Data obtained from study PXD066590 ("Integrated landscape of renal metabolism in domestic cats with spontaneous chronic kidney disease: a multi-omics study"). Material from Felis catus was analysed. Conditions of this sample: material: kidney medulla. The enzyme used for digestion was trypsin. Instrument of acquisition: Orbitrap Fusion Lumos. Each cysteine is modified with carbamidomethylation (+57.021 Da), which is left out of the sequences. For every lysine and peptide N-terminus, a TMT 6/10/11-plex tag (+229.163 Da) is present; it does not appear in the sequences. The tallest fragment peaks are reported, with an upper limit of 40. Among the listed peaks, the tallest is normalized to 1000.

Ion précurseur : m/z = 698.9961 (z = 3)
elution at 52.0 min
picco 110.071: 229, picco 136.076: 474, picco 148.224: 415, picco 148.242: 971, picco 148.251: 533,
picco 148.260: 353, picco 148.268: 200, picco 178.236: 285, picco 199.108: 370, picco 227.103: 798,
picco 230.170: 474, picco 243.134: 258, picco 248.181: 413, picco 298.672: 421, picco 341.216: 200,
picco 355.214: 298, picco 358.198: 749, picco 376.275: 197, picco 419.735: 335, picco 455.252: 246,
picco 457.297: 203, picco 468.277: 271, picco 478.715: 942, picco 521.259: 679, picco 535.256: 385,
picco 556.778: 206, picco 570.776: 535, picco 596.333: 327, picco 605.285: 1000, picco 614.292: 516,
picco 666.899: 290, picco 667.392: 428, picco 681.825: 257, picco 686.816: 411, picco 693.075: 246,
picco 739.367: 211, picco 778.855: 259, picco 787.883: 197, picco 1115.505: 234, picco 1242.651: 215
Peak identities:
- 358.198: y3 +PEI
- 521.259: y4 +Y
- 739.367: b5
- 478.715: b7^2 +CG
- 535.256: b8^2 +I
- 570.776: b9^2 +A
- 614.292: b10^2 +S
- 243.134: y2-H2O
- 605.285: b10-H2O^2
- 686.816: b11-H2O^2
- 778.855: b13-H2O^2
- 199.108: int(PE-CO)
- 227.103: int(PE)
- 110.071: immonium H
- 136.076: immonium Y
- 230.170: tag ion
Interpretation: NSGNHCGIASYPSYPEI
Assignment confidence: 90%
Error: -0.7 ppm | Matched intensity: 52% | Bond coverage: 7 of 16 | Organism: Felis catus | Measured neutral mass: 2093.966 Da